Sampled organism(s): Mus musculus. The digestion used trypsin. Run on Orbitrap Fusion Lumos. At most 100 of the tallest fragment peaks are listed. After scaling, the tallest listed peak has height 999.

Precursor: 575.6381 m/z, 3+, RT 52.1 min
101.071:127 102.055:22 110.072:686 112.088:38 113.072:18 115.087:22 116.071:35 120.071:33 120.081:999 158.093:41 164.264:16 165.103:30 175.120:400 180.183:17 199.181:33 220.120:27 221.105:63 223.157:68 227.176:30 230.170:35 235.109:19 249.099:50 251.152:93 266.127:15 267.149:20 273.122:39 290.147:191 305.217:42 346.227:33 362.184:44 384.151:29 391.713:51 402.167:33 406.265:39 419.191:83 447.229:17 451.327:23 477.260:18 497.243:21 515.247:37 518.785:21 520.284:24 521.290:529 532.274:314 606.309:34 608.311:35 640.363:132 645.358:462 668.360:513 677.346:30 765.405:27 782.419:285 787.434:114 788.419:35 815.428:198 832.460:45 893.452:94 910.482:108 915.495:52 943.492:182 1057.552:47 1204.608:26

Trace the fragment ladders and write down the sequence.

Neutral mass 1723.892 Da (precursor m/z 575.6381, 3+).

In the y series, reading runs from the C-terminus and begins at water plus a proton (19.018):
y1 175.120: +156.102 = R
y2 290.147: +115.027 = D
y3 419.191: +129.044 = E
y4 532.274: +113.083 = L/I
y5 645.358: +113.084 = L/I
y6 782.419: +137.061 = H
y7 910.482: +128.063 = Q
y8 1057.552: +147.070 = F
y9 1204.608: +147.056 = F
From the last y ion up to MH+: 520.29 = a gap that fits D + T, or E + S, after taking off the terminal +304.21 (order open)

For the b series, read from the N-terminus and start from a proton (1.007):
b1 406.265: +405.258 = T with the terminal +304.21
b2 521.290: +115.025 = D
b3 668.360: +147.070 = F
b4 815.428: +147.068 = F
b5 943.492: +128.064 = Q

The peptide (tmtpro)-TDFFQHLLEDR is the match, with a theoretical mass of 1723.885 Da. The mass differences alone cannot distinguish L from I.

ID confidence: 99%
Peak identities: 120.081: immonium F | 110.072: immonium H | 521.290: b2 | 668.360: b3 | 645.358: y5 | 175.120: y1 | 532.274: y4 | 782.419: y6 | 815.428: b4 | 290.147: y2 | 943.492: b5 | 640.363: a3 | 101.071: immonium Q | 787.434: a4 | 910.482: y7 | 893.452: y7-NH3 | 251.152: internal-HL | 419.191: y3 | 223.157: internal-HL-CO | 915.495: a5 | 391.713: y6++ | 1057.552: y8 | 305.217: tag ion | 158.093: y1-NH3 | 273.122: y2-NH3 | 406.265: b1 | 112.088: immonium R-NH3 | 515.247: y4-NH3 | 402.167: y3-NH3 | 199.181: internal-LL-CO | 227.176: internal-LL | 1204.608: y9 | 102.055: immonium E | 447.229: y7-NH3++ | 266.127: internal-QH